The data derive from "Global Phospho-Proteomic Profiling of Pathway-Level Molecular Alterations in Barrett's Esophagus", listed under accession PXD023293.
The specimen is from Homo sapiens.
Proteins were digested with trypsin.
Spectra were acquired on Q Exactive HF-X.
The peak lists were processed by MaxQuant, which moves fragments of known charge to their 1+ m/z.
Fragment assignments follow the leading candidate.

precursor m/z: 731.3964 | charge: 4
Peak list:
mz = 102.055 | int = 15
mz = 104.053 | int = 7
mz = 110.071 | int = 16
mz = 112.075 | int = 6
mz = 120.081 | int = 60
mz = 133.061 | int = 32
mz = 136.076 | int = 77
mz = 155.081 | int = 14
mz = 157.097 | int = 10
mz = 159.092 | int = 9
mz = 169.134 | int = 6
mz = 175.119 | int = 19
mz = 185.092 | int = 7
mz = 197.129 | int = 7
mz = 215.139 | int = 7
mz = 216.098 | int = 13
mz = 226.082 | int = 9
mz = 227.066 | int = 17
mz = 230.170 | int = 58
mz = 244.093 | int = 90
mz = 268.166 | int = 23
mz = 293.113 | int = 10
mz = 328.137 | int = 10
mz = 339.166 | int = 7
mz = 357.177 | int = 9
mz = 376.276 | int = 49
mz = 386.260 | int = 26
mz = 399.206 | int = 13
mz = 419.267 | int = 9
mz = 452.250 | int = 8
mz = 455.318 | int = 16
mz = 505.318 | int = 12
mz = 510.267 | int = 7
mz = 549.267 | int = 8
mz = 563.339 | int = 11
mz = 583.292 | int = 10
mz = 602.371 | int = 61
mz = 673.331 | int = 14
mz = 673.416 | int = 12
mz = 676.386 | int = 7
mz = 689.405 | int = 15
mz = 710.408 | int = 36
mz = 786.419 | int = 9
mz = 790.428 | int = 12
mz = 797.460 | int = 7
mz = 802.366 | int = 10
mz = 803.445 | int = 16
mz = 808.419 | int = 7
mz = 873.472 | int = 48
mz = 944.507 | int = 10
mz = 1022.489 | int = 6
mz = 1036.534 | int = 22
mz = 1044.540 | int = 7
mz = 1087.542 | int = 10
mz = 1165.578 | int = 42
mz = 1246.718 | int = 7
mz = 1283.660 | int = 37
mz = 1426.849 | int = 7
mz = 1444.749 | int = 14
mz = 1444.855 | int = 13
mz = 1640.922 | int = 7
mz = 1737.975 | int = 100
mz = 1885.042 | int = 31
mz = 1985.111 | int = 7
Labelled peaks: 175.119: y1 | 510.267: y4 | 673.331: y5 | 802.366: y6 | 1087.542: y9 | 1283.660: y11 | 1640.922: y12 | 1737.975: y13 | 1885.042: y14 | 244.093: b2 | 357.177: b3 | 808.419: b8 | 226.082: b2-H2O | 227.066: b2-NH3 | 339.166: b3-H2O | 216.098: a2 | 155.081: internal PG | 157.097: internal PS-CO | 169.134: internal PV-CO | 185.092: internal PS | 197.129: internal PV | 268.166: internal PGL | 293.113: internal EY | 399.206: internal PGLM | 452.250: internal PSPGL | 455.318: internal PK[TMT6plex] | 583.292: internal PSPGLM | 102.055: imm. E | 104.053: imm. M | 120.081: imm. F | 136.076: imm. Y | 230.170: cleaved tag
Candidates: {"DQIPSPGLMVFPK[TMT6plex]PVTALEYTFSR": "99%"}
Mods: a TMT 6/10/11-plex tag on K13
Chemical formula: C133[13C]4H213N30[15N]O37S
Precursor mass error: +0.0 ppm
Share of listed intensity explained: 57%
Bond coverage: 12 of 23
Protein: Sodium/potassium-transporting ATPase subunit beta-3 (ATP1B3, P54709)
Order not shown by the fragments: D1-Q2, P4-L8, M9-V10, P14-V15, T16-L18, T21-S23